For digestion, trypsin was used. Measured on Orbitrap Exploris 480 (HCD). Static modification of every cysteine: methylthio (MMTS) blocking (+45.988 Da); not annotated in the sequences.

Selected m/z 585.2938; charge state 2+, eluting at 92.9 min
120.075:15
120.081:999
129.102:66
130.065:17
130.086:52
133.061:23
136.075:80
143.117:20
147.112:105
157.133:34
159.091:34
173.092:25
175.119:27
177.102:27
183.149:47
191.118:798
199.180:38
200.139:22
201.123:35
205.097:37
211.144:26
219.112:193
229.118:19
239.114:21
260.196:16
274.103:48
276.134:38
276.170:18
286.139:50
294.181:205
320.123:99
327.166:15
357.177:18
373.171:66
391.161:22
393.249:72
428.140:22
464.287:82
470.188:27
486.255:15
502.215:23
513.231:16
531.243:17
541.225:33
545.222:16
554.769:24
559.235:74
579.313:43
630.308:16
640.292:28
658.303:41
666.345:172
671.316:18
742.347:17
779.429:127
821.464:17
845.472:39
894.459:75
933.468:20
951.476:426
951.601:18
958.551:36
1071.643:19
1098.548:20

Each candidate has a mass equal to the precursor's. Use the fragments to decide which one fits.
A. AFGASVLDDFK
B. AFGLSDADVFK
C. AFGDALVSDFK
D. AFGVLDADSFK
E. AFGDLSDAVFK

E, peptide AFGDLSDAVFK. b and y ions matched to peaks: 7 for A, 9 for B, 9 for C, 7 for D and 13 for E.

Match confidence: firm
Annotated peaks: 120.081 is imm(F), 129.102 is y1-H2O, 130.086 is y1-NH3, 147.112 is y1, 177.102 is internal FG-CO, 191.118 is a2, 201.123 is internal LS, 205.097 is internal FG, 219.112 is b2, 229.118 is internal DL, 274.103 is internal SDA, 276.134 is b3, 276.170 is y2-H2O, 286.139 is internal GDL, 294.181 is y2, 320.123 is internal FGD, 373.171 is internal GDLS, 391.161 is b4, 393.249 is y3, 464.287 is y4, 579.313 is y5, 666.345 is y6, 779.429 is y7, 894.459 is y8, 933.468 is y9-H2O, 951.476 is y9, 1098.548 is y10